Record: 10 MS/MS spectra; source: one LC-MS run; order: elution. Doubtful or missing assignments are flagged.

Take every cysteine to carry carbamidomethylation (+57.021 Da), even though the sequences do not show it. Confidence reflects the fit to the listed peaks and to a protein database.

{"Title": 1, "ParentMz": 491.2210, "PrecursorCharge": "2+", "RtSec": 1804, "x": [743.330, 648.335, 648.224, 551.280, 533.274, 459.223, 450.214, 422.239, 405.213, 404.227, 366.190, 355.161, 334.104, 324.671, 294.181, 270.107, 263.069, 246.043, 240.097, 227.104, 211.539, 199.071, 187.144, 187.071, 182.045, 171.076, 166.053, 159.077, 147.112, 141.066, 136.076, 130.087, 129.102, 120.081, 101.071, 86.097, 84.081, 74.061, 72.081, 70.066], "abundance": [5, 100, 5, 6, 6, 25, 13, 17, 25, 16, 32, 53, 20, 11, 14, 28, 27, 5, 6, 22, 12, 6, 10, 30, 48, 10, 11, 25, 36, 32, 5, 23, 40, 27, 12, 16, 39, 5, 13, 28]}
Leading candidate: ADM(+15.99)PEQFK
Confidence: high, 99%
Other contenders: -
Formula: C42H64N10O15S
Peptide ends: one end was not made by the enzyme
What each peak is: y5 (648.335) | internal PEQ (355.161) | y1-H2O (129.102) | K-NH3 immonium (84.081) | y1 (147.112) | b2 (187.071) | P immonium (70.066) | b3-CH4SO (270.107) | internal DM(+15.99) (263.069) | F immonium (120.081) | y3-NH3 (405.213) | a2 (159.077) | precursor-CH4SO(2+) (459.223) | y1-NH3 (130.087) | internal PE (227.104) | b3 (334.104) | y3 (422.239) | y3-H2O (404.227) | y2 (294.181) | Q immonium (101.071) | y5(2+) (324.671) | y4-H2O (533.274) | y4 (551.280)

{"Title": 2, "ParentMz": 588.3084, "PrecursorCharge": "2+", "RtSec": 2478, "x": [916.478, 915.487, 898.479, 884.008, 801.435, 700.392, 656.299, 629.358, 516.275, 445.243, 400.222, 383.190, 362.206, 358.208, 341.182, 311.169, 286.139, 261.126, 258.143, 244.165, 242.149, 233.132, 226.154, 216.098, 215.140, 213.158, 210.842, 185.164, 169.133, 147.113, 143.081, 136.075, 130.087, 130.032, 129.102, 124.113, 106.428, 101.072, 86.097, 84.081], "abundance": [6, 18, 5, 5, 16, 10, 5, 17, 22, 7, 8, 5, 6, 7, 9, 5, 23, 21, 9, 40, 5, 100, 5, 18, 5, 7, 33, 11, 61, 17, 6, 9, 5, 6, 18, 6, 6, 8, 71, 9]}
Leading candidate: M(+15.99)INTAIASNPK
Confidence: high, 99%
Other contenders: -
Formula: C49H86N14O17S
Peptide ends: one end was not made by the enzyme
What each peak is: a2 (233.132) | L/I immonium (86.097) | y2 (244.165) | y5 (516.275) | b2 (261.126) | internal NT (216.098) | y1-H2O (129.102) | y9 (915.487) | y6 (629.358) | y1 (147.113) | y8 (801.435) | y7 (700.392) | y3-NH3 (341.182) | K-NH3 immonium (84.081) | internal INTA (400.222) | y3 (358.208) | y4 (445.243) | y9 iso1 (916.478) | y2-H2O (226.154) | y1-NH3 (130.087) | b3-CH4SO (311.169)

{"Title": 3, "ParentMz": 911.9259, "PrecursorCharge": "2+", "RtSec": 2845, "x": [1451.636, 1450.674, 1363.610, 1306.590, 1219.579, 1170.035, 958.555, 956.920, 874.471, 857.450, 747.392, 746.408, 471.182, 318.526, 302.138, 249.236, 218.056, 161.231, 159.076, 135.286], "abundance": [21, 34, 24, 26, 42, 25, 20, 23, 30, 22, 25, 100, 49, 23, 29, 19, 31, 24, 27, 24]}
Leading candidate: ASVDSGSSEEQGGSSRALV
Confidence: fairly high, 90%
Other contenders: -
Formula: C71H119N23O33
Peptide ends: one end was not made by the enzyme
What each peak is: y8 (746.408) | y12 (1219.579) | y15 (1450.674) | y9 (874.471) | b2 (159.076) | y13 (1306.590) | y14 (1363.610) | y9-NH3 (857.450)

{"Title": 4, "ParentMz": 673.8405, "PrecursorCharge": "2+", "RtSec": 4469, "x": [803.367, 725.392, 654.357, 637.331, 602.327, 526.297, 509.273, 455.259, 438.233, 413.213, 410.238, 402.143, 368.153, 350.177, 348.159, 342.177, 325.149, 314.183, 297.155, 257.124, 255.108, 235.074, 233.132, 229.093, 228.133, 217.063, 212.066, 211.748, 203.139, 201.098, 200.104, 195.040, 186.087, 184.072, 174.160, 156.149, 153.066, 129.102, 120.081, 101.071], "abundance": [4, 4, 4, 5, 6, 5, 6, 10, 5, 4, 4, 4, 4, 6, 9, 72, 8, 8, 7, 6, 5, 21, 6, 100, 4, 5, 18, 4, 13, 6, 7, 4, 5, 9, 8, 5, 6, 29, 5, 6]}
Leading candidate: NNILAQAGQSM(+15.99)LA
Confidence: high, 99%
Other contenders: -
Formula: C55H95N17O20S
Peptide ends: one end was not made by the enzyme
What each peak is: b2 (229.093) | b3 (342.177) | internal SM(+15.99) (235.074) | b2-NH3 (212.066) | y2 (203.139) | b4 (455.259) | internal SM(+15.99)L (348.159) | b3-NH3 (325.149) | a3 (314.183) | internal AQ (200.104) | b5-NH3 (509.273) | Q immonium (101.071) | a2 (201.098) | y3 (350.177) | internal QAG (257.124) | b5 (526.297) | internal GQ (186.087) | internal SM(+15.99)-H2O (217.063) | b4-NH3 (438.233) | b6-NH3 (637.331) | b7 (725.392) | internal NI (228.133) | y8-H2O (803.367) | b6 (654.357)

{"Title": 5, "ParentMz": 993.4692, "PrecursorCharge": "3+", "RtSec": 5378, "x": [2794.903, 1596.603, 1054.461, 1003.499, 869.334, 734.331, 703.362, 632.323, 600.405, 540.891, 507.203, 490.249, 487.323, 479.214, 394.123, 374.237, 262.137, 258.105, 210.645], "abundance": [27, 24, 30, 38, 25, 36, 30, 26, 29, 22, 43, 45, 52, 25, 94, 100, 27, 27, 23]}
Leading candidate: APAELNDLDDVTQSTSSTQSNVAAADIDK selected as M+2
Confidence: low, 60%
Other contenders: -
What each peak is: y4 (490.249) | y10 (1003.499) | b10 (1054.461) | y7 (703.362) | y2 (262.137) | internal AAD (258.105) | y6 (632.323)

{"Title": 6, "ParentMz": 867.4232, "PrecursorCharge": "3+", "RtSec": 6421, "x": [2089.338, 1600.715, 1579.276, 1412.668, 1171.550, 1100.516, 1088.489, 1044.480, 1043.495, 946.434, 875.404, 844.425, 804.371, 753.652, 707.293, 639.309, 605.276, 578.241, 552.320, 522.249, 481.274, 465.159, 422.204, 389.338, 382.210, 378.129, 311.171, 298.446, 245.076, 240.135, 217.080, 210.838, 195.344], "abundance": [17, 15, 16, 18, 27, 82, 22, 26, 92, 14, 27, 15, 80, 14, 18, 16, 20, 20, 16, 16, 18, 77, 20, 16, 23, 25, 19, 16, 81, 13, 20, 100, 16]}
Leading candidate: DEYGIEPAAAAVAVAAGPAAGGAAAAEEK selected as M+2
Confidence: medium, 80%
Other contenders: -
What each peak is: b2 (245.076) | b7 (804.371) | b4 (465.159) | b8 (875.404) | internal PAAAA (382.210) | b11 (1088.489) | b5 (578.241) | a2 (217.080) | internal PAAA (311.171) | b6 (707.293) | internal PAAAAV (481.274) | b9 (946.434) | internal PAA (240.135)

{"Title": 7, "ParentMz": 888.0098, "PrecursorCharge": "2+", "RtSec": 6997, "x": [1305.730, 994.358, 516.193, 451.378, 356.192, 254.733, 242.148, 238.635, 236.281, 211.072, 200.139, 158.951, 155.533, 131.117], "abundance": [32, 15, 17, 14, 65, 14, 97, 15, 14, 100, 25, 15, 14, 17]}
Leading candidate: LQNIPLTNIVYSSLAK selected as M+1
Confidence: low, 60%
Other contenders: -
What each peak is: b2 (242.148) | b3 (356.192) | y12 (1305.730) | y2-H2O (200.139)

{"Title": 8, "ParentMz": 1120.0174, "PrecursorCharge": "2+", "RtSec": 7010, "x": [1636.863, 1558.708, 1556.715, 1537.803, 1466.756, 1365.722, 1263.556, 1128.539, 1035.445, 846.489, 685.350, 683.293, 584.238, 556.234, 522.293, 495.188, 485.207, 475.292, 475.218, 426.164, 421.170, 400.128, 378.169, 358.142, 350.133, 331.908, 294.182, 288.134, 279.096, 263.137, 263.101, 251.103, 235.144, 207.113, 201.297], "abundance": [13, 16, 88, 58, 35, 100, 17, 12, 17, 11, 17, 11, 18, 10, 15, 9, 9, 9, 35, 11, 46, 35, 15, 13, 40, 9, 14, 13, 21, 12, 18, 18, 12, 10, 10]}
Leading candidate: ASFDYVPEMANSELYLDFK
Confidence: fairly high, 90%
Other contenders: -
Formula: C103H147N21O33S
What each peak is: y13 (1556.715) | b4 (421.170) | internal SFD (350.133) | internal DYVP (475.218) | b5 (584.238) | y5 (685.350) | internal DYV (378.169) | y4 (522.293) | y2 (294.182) | internal PEM (358.142) | b3-H2O (288.134) | y9 (1128.539) | internal FDY (426.164) | b6 (683.293) | a5 (556.234)

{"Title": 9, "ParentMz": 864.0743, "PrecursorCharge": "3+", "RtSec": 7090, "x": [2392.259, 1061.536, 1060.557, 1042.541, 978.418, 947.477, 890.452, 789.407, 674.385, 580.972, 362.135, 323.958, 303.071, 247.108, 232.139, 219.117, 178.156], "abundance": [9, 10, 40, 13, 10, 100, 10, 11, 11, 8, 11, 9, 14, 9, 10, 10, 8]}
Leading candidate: M(+15.99)VDVSDDSLYTTWIGTDSLLEGR selected as M+1
Confidence: fairly high, 90%
Other contenders: -
Formula: C111H173N27O42S
What each peak is: y9 (947.477) | y10 (1060.557) | y10-H2O (1042.541) | b3 (362.135) | y7 (789.407) | y6 (674.385) | a2 (219.117) | y2 (232.139) | y8 (890.452) | b9 (978.418) | b2 (247.108)

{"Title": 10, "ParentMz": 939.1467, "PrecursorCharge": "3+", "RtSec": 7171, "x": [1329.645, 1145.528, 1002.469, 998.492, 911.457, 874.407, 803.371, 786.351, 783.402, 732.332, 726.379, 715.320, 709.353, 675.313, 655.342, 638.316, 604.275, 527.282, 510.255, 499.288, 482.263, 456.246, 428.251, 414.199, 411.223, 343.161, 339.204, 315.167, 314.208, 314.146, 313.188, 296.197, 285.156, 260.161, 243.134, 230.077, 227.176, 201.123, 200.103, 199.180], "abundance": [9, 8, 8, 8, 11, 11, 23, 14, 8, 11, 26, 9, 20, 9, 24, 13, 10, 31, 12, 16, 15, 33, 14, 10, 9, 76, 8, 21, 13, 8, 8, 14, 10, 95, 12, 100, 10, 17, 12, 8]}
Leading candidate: NN(+0.98)ILAQAGQSM(+15.99)LAQANQSTQGVLSLLQ
Confidence: medium, 80%
Other contenders: N(+0.98)NILAQAGQSM(+15.99)LAQANQSTQGVLSLLQ - very low, 10%
Same sequence; the site is what is uncertain.
What each peak is (first sequence): b2 (230.077) | y2 (260.161) | b3 (343.161) | b4 (456.246) | b5 (527.282) | b7 (726.379) | b6 (655.342) | a3 (315.167) | b7-NH3 (709.353) | internal LS (201.123) | a5 (499.288) | a4 (428.251) | internal LSL-H2O (296.197) | b6-NH3 (638.316) | internal LSL (314.208) | y2-NH3 (243.134) | b5-NH3 (510.255) | internal AQ (200.103) | b9 (911.457) | internal QGV (285.156) | internal IL (227.176) | b13 (1329.645) | internal QAN (314.146) | internal IL-CO (199.180) | b10 (998.492) | b8 (783.402) | internal LAQ (313.188) | b11 (1145.528)

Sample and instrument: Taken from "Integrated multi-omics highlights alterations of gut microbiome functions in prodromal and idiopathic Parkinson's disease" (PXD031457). The sample: organism: human gut metagenome; material: feces. Proteolysis was carried out with trypsin. Instrument = Q Exactive HF.